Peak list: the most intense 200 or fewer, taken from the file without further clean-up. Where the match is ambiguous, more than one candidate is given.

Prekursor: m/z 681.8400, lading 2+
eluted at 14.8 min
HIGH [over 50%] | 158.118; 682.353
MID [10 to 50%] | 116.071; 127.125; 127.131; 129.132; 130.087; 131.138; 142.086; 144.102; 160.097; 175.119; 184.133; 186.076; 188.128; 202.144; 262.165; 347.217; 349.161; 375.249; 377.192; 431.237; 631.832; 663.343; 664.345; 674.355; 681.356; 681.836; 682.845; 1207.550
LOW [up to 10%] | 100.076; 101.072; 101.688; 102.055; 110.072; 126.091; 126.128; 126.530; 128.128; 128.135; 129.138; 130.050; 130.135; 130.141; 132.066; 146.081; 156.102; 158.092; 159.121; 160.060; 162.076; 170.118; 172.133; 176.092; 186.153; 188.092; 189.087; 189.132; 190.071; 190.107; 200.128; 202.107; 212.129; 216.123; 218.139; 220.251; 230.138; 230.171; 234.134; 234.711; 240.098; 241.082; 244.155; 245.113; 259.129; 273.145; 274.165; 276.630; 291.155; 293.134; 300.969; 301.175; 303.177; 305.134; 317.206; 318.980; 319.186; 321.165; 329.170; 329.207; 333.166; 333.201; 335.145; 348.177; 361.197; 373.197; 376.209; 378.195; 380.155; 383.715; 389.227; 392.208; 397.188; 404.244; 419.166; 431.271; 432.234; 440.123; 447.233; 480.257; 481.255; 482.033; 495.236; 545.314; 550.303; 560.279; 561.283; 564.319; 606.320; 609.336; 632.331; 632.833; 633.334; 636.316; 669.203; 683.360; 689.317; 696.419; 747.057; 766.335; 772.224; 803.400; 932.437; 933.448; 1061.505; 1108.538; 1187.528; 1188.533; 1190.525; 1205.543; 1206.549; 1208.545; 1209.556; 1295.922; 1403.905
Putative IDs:
1. [TMT6plex]-SK[Succinyl]EEEQQR (40%)
2. other (60%)
Fragment ions:
101.07 imm. Q
102.06 imm. E
126.13 reporter ion
127.13 reporter ion
127.13 reporter ion
128.13 reporter ion
128.14 reporter ion
129.13 reporter ion
129.14 reporter ion
130.14 reporter ion
130.14 reporter ion
131.14 reporter ion
158.09 y1-NH3
175.12 y1
230.17 tag ion
303.18 y2
431.24 y3
545.31 b2
560.28 y4
674.36 b3
681.84 precursor 2+
689.32 y5
803.40 b4
932.44 b5
933.45 b5 isotope

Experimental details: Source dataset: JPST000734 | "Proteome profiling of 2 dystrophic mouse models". Biological source: Mus musculus. Sample conditions: strain: C57BL/6 background; material: tibialis anterior muscle; health: mixed: healthy and Duchenne muscular dystrophy models; time: 80 weeks of age; multiplexed genotypes: wild type, mdx, mdx52 (3 mice each); fraction: IEF fraction 22. The digestion used trypsin. Instrument: Q Exactive; fragmentation: HCD.